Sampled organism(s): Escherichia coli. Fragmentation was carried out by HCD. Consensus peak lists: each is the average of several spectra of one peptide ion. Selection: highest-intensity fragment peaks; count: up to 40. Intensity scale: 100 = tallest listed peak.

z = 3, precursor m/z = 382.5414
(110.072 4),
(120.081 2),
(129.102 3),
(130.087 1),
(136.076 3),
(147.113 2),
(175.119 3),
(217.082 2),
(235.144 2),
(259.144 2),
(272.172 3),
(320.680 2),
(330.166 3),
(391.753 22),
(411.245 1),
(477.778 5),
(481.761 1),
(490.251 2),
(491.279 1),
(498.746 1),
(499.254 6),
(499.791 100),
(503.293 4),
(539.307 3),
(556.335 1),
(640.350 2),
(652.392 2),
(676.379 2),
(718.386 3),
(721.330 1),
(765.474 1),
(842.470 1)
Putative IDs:
1. M[+15.9949]TDLIQRPR, 99%
PTMs: oxidation on M1; Formula: C47H84N16O15S; Calculated monoisotopic mass: 1144.6023 Da; Explained intensity: 74%; Bond coverage: 5 of 8; Protein's organism: Escherichia coli; Order taken from the database: T2-D3, Q6-R7
Annotation: y1 (175.119) | TD internal (217.082) | y2 (272.172) | TDL internal (330.166) | y6^2+ (391.753) | y3-NH3 (411.245) | y8-NH3^2+ (491.279) | y8^2+ (499.791) | y4-NH3 (539.307) | y4 (556.335) | y5-NH3 (652.392) | y6-NH3 (765.474)